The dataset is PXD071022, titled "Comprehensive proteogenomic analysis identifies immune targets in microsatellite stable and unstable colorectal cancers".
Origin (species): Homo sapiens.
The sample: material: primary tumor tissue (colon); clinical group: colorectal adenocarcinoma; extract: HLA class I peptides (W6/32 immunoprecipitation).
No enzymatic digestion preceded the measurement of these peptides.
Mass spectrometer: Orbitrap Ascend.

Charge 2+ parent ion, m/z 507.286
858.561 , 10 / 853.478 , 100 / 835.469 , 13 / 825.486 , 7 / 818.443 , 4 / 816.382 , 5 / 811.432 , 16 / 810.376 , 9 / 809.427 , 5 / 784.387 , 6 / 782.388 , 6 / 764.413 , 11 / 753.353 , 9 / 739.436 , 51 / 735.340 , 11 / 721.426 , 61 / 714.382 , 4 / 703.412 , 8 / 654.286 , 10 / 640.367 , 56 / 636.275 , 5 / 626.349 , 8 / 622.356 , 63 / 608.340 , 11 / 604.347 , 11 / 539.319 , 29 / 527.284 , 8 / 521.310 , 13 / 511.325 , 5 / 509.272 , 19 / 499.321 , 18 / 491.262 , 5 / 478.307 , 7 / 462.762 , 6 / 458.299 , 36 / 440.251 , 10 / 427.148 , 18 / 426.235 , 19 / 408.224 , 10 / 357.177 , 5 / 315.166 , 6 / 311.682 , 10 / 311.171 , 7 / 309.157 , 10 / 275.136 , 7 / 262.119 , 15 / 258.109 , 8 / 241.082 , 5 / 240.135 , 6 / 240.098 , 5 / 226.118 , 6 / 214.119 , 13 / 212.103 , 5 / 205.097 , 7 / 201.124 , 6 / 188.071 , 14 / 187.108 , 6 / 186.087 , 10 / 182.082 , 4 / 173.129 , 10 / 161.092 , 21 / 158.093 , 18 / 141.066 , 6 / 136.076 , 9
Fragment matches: y2+ (161.092) | y3+ (275.136) | b5+ (527.284) | b6+ (640.367) | b7+ (739.436) | b8+ (853.478) | b9++ (462.762) | y3-NH3+ (258.109) | y4-NH3+ (357.177) | b2-H2O+ (240.135) | b5-H2O+ (509.272) | b6-H2O+ (622.356) | b6-H2O++ (311.682) | b7-H2O+ (721.426) | b8-H2O+ (835.469) | a8+ (825.486) | int. NA-CO (158.093) | int. NA (186.087) | int. VN (214.119)
Peptide call: EKTPALVNAA (fairly high)
Calculated monoisotopic mass: 1012.5553 Da
Share of listed intensity explained: 52%
Bond coverage: 5 of 9
Observed mass: 1012.557 Da
Order taken from the database: E1-A5